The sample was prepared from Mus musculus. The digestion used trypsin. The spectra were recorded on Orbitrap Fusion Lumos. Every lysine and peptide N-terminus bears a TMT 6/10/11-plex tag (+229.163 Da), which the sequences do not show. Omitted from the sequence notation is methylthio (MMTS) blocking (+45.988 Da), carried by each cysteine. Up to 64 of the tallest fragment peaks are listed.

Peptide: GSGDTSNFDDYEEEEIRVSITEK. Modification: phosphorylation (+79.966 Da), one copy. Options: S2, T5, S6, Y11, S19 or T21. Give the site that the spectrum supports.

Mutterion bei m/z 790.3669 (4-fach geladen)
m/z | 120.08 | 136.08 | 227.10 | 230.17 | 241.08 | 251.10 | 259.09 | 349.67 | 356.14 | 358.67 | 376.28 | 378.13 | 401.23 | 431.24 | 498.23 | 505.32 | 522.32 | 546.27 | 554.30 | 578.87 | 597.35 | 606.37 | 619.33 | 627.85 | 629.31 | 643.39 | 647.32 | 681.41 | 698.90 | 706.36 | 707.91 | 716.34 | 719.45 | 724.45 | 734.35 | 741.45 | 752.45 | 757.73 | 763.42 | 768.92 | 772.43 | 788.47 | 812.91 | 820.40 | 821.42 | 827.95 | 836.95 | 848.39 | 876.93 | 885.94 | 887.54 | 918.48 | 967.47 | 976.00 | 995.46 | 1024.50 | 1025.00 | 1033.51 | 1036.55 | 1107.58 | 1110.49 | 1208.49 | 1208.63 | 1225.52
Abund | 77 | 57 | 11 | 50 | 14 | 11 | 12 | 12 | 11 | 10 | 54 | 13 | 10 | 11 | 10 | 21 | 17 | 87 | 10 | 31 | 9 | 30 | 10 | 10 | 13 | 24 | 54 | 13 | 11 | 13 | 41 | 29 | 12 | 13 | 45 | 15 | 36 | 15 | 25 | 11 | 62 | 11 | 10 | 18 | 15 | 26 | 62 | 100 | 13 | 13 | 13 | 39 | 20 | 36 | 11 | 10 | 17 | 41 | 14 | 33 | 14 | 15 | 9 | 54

Modification at S19 explains y3 at 606.37 and y4 at 719.45; modification at T21 does not. When tested against y8 2+ at 627.85, y11 2+ at 821.42 and y12 2+ at 885.94, the placement at S19 holds and the placement at Y11 does not. Looking at b6 at 734.35, b7 at 848.39 and b10 at 1225.52, the match is with S19, not with S6. The modification resides on S19; written in full, GSGDTSNFDDYEEEEIRVS(ph)ITEK.

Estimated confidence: firm
Peak labels: 848.39 b7, 546.27 b4, 120.08 immonium F, 836.95 y12-H3PO4 2+, 772.43 y11-H3PO4 2+, 136.08 immonium Y, 1225.52 b10, 647.32 b5, 376.28 y1, 230.17 intact tag, 734.35 b6, 707.91 y10-H3PO4 2+, 1033.51 y15-H3PO4 2+, 918.48 y13-H3PO4 2+, 976.00 y14-H3PO4 2+, 578.87 y8-H3PO4 2+, 606.37 y3, 716.34 b6-H2O, 643.39 y9-H3PO4 2+, 505.32 y2, 967.47 y13 2+, 820.40 a7, 522.32 y7-H3PO4 2+, 821.42 y11 2+, 1208.49 b10-NH3, 1110.49 b9, 241.08 internal EE-H2O, 887.54 y6-H3PO4, 378.13 internal FDD, 885.94 y12 2+, 629.31 b5-H2O, 706.36 a6, 876.93 y12-H2O 2+, 259.09 internal EE, 719.45 y4, 431.24 b3, 995.46 b8, 788.47 y5-H3PO4, 627.85 y8 2+, 619.33 a5